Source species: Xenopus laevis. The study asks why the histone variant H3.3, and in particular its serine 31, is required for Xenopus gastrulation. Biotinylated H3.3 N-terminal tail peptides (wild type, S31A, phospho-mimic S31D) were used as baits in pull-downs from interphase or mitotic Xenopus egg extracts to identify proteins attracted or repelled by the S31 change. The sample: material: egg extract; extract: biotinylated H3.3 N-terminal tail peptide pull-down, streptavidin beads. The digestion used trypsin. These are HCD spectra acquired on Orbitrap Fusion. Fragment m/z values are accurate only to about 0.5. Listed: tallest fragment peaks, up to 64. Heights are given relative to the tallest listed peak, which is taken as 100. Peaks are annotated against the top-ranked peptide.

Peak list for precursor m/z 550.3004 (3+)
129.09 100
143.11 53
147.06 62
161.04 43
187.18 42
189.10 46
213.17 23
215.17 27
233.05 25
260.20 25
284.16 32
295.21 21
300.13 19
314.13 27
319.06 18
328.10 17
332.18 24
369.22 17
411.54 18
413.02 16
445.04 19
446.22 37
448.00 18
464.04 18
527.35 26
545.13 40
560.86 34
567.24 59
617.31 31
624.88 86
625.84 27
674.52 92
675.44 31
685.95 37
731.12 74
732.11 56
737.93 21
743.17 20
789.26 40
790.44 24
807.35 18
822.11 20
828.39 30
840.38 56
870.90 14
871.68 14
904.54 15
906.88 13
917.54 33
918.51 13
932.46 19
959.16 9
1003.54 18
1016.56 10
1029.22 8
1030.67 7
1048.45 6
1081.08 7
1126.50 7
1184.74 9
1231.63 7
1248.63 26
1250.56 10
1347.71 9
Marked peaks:
y1: 147.06
y2: 260.20
y4: 446.22
y7: 789.26
y8: 917.54
y9: 1030.67
y10++: 567.24
y11: 1248.63
y11++: 624.88
y12: 1347.71
y13++: 731.12
b2: 189.10
b10++: 545.13
y1-H2O: 129.09
y11-NH3: 1231.63
b3-H2O: 284.16
a2: 161.04
y12++ or y6: 674.52
y7 isotope: 790.44
y8 isotope: 918.51
Candidate peptides:
- STIVDCLKDLDVSIK (99%)
Modified residues: none
Molecular formula: C71H125N17O25S
Calculated mass: 1647.8753 Da
Precursor mass error: +2.5 ppm
Explained intensity: 47%
Cleavages seen: 11 of 14
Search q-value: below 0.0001
Precursor neutral mass: 1647.879 Da
Order taken from the database: S1-T2, D9-L10, V12-S13